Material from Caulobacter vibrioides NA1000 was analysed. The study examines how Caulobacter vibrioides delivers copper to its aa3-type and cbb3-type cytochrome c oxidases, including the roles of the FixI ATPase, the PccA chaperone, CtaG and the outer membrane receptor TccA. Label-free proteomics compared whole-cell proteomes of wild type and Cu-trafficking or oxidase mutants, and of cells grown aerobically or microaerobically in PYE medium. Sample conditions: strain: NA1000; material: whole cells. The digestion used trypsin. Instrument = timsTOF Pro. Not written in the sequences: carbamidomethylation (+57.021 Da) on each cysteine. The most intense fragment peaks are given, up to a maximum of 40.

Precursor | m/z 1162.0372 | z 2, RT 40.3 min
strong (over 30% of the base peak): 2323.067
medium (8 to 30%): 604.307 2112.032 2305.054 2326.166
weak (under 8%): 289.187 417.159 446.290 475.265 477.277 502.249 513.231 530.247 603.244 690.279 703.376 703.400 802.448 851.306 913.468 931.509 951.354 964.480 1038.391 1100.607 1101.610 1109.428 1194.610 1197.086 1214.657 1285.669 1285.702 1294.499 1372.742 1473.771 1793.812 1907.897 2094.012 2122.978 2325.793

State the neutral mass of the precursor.
The neutral mass is 2322.060 Da, from (m/z − 1.00728) × 2.

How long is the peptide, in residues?
Peptide length = 21 residues.

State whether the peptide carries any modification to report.
No, there is none to report.

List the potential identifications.
AETDICCTSANAVQVVEWAAK
Probability correct: 0.99

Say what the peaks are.
y3+ 289.19, y4+ 475.27, y5+ 604.31, y6+ 703.38, y7+ 802.45, y10+ 1100.61, y11+ 1214.66, y12+ 1285.70, y13+ 1372.74, y14+ 1473.77, y16+ 1793.81, y19+ 2122.98, b4+ 417.16, b5+ 530.25, b6+ 690.28, b8+ 951.35, b9+ 1038.39, b10+ 1109.43, b12+ 1294.50, y8-NH3+ 913.47, a5+ 502.25, p+ 2323.07, y10+ 13C 1101.61